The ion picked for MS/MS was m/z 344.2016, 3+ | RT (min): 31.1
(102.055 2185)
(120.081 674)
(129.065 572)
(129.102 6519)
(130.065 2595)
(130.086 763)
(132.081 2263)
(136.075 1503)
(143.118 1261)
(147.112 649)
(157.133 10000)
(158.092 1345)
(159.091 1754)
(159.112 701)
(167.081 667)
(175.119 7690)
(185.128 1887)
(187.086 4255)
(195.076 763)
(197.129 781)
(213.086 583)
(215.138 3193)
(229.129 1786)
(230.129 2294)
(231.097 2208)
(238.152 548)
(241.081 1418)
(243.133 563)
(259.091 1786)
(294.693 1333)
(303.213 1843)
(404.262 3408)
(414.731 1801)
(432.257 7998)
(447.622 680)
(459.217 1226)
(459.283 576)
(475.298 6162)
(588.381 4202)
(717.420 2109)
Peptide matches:
- ALEELATKR	almost certain, 99%
Modifications: none
Chemical formula: C44H79N13O15
Theoretical neutral mass: 1029.5819 Da
Mass error: +1.1 ppm
Backbone bonds with an ion: 7 of 8
Taxon: Homo sapiens
Observed mass: 1029.583 Da
Peaks accounted for: 175.119 y1; 303.213 y2; 404.262 y3; 475.298 y4; 238.152 y4^2+; 588.381 y5; 294.693 y5^2+; 717.420 y6; 185.128 b2; 158.092 y1-NH3; 414.731 y7-H2O^2+; 157.133 a2; 215.138 int LE-CO; 231.097 int EE-CO; 241.081 int EE-H2O; 243.133 int LE; 259.091 int EE; 102.055 E immonium

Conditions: Taxon: Homo sapiens. Secretome of well-differentiated pediatric bronchial epithelial cultures was profiled after hRSV infection or mock infection. Apical and basolateral secretions were collected at 96 hours post-infection from cultures of three donors and compared by label-free proteomics. Conditions of this sample: material: well-differentiated pediatric bronchial epithelial cell culture secretome; time: 96 hours post-infection. Digestion protease: trypsin. Data were collected with HCD fragmentation on Q Exactive.